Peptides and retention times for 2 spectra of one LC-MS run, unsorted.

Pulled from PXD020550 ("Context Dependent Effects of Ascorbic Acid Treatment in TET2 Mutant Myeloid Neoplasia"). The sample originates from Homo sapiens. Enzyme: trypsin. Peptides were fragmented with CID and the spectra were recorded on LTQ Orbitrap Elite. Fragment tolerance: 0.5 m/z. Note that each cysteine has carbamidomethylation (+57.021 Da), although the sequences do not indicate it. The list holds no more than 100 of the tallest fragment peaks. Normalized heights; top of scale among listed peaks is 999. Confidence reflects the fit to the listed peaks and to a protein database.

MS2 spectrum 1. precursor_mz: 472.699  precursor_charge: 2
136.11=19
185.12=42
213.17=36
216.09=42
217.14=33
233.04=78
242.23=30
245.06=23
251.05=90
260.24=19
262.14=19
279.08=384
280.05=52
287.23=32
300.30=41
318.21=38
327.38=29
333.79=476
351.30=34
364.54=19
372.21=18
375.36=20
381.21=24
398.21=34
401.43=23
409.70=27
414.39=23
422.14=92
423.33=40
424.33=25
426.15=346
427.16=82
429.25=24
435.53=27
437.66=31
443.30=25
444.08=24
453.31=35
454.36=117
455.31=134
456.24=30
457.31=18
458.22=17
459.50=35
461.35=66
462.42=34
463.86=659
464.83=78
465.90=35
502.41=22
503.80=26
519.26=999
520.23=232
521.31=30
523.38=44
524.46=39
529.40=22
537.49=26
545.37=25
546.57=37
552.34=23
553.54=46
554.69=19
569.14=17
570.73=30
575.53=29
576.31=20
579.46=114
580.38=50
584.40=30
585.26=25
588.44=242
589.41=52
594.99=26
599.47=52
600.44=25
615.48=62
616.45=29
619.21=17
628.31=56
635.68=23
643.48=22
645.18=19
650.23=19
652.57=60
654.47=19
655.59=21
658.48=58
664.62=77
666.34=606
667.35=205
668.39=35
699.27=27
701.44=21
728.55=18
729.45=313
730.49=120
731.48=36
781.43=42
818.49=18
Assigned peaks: 422.14 y3, 519.26 y4, 666.34 y5, 333.79 y5++, 279.08 b2, 426.15 b3, 251.05 a2, 398.21 a3, 463.86 precursor-H2O++, 427.16 b3 isotope, 520.23 y4 isotope, 667.35 y5 isotope
Candidate peptides:
* YDFPSCR [0.85]
* something else [0.15]
tR = 31.7 min

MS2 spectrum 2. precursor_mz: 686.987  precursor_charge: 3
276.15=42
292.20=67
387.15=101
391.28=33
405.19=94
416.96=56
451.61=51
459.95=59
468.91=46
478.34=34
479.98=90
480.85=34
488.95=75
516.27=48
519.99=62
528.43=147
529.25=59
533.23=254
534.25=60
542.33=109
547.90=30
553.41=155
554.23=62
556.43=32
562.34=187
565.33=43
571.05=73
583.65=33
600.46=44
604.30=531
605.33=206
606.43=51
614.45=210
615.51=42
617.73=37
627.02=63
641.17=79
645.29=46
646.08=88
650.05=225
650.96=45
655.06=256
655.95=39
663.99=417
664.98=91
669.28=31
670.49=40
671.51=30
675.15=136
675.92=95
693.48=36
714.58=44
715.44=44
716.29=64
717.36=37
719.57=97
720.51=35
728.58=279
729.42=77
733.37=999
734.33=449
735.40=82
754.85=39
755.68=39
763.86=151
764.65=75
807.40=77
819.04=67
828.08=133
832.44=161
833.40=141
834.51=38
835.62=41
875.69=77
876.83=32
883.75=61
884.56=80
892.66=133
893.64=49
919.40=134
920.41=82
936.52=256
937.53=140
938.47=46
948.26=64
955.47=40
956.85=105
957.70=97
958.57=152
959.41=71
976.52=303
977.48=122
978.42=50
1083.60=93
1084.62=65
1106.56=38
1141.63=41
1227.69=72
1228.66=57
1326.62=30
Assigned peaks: 276.15 y2, 405.19 y3, 533.23 y4, 604.30 y5, 733.37 y6, 832.44 y7, 976.52 y9, 488.95 y9++, 884.56 y16++, 292.20 b2, 391.28 b3, 478.34 b4, 807.40 b7, 936.52 b8, 1083.60 b9, 542.33 b9++, 1227.69 b11, 614.45 b11++, 1326.62 b12, 663.99 b12++, 728.58 b13++, 763.86 b14++, 828.08 b15++, 892.66 b16++, 956.85 b17++, 387.15 y3-H2O, 516.27 y4-NH3, 716.29 y6-NH3, 479.98 y9-H2O++, 553.41 y10-H2O++, 655.06 b12-H2O++, 719.57 b13-H2O++, 919.40 y8 or b8-NH3, 534.25 y4 isotope, 605.33 y5 isotope, 717.36 y6-NH3 isotope, 734.33 y6 isotope, 937.53 b8 isotope, 977.48 y9 isotope, 1084.62 b9 isotope, 1228.66 b11 isotope
Candidate peptides:
* YKVSDVDEFGSVEAQEEK [0.99]
tR = 49.0 min